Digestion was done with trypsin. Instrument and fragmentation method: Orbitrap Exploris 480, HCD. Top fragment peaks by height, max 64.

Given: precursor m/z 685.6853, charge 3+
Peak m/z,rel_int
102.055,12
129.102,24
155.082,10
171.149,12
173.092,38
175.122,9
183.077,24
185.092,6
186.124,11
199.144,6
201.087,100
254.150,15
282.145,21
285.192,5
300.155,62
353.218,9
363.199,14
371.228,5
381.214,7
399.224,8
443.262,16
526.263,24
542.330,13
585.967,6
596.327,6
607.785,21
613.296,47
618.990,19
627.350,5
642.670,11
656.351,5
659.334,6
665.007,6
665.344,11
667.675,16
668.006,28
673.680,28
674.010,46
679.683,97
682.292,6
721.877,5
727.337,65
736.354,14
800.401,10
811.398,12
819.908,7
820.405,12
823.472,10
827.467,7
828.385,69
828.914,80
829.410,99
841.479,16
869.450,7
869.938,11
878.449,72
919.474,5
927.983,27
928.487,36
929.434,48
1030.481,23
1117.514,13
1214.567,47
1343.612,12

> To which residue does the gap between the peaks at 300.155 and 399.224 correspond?
The spacing of 99.069 matches valine (V), whose residue mass is 99.068.

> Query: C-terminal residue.
R = arginine.

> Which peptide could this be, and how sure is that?
* EAVVGKKEPSTTTNSYSTR, 0.99

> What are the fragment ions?
201.087 is b2 | 829.410 is y15 2+ iso1 | 679.683 is prec-H2O 3+ | 828.914 is y15 2+ | 878.449 is y16 2+ | 828.385 is y7 | 727.337 is y6 | 300.155 is b3 | 929.434 is y8 | 1214.567 is y11 | 613.296 is y5 | 173.092 is a2 | 928.487 is y17 2+ iso1 | 927.983 is y17 2+ | 183.077 is b2-H2O | 526.263 is y4 | 1030.481 is y9 | 282.145 is b3-H2O | 607.785 is y11 2+ | 618.990 is y17 3+ | 443.262 is int(GKKE) | 841.479 is b8 | 736.354 is y13 2+ | 363.199 is y3 | 1117.514 is y10 | 1343.612 is y12 | 820.405 is y15-NH3 2+ | 171.149 is int(VV-CO) | 102.055 is a1 | 642.670 is y18 3+ | 186.124 is int(GK) | 869.938 is y16-NH3 2+ | 800.401 is y14 2+ | 823.472 is b8-H2O | 175.122 is y1 | 399.224 is b4 | 869.450 is y16-H2O 2+ | 381.214 is b4-H2O | 819.908 is y15-H2O 2+ | 585.967 is y16 3+ | 199.144 is int(VV) | 185.092 is int(PS) | 285.192 is int(VGK) | 919.474 is y17-NH3 2+ | 371.228 is a4 | 721.877 is b14 2+